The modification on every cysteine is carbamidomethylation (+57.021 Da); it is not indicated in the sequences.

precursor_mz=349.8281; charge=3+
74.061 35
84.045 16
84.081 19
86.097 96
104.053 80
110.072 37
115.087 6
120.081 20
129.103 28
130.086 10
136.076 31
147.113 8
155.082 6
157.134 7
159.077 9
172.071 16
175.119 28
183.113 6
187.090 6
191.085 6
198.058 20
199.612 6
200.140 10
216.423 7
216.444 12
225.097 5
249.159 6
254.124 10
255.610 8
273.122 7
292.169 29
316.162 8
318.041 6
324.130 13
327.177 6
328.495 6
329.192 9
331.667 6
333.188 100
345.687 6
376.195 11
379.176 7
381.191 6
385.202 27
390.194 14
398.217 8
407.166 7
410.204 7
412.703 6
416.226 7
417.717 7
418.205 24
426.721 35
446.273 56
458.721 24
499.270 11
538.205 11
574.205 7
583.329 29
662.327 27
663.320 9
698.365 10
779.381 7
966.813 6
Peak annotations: 74.061: immonium T, 86.097: immonium L/I, 104.053: immonium M, 110.072: immonium H, 159.077: internal-GT, 175.119: y1, 292.169: y5 2+, 316.162: y3-NH3, 324.130: internal-ADH, 328.495: precursor-CH4SO 3+, 333.188: y3, 376.195: y7-H2O 2+, 385.202: y7 2+, 426.721: y8-CH4SO 2+, 446.273: y4, 458.721: y8 2+, 538.205: b5-CH4SO, 583.329: y5, 698.365: y6
Putative peptide: MM(ox)ADHIGTR (more likely than not, 80%); else M(ox)MADHIGTR (less likely, 15%)
From protein: non-reducing end alpha-L-arabinofuranosidase (PBR_0794, D8E0G9) | Taxon: Segatella baroniae | Neutral mass: 1046.462 Da

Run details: The sample is from Segatella baroniae B14. Conditions of this sample: strain: B14; material: cells; medium: M2-B. The digesting enzyme was trypsin. Instrument = Q Exactive HF; fragmentation = HCD.